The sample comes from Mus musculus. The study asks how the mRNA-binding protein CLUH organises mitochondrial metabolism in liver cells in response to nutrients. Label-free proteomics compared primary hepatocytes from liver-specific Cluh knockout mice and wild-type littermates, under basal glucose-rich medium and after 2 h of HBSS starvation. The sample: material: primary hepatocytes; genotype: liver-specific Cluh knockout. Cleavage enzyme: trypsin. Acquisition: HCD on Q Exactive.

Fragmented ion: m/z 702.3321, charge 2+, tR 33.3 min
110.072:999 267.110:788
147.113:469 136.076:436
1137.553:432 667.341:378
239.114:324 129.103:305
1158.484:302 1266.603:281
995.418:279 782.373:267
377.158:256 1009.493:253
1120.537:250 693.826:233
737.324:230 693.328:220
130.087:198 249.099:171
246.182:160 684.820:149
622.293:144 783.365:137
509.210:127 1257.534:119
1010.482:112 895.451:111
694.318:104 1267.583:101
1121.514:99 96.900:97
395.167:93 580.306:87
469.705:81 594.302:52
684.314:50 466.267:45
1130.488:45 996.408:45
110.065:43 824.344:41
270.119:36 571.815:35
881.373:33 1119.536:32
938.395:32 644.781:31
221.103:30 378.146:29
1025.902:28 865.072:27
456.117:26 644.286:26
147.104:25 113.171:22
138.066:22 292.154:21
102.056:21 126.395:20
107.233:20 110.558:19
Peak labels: 147.113 (y1 +K), 580.306 (y4 +R(+0.98)FE), 782.373 (y6 +SD), 895.451 (y7 +L), 1266.603 (y11), 509.210 (b5), 622.293 (b6 +L), 824.344 (b8 +SD), 1257.534 (b11 +R(+0.98)FE), 129.103 (y1-H2O), 130.087 (y1-NH3), 594.302 (a6), 693.328 (p-H2O²⁺), 693.826 (p-NH3²⁺), 102.056 (imm(E)), 110.072 (imm(H))
Putative peptide: HNADALSDR(+0.98)FEK
Reliability: 40%
Other possibilities: something else, probability 60%
Neutral mass: 1402.650 Da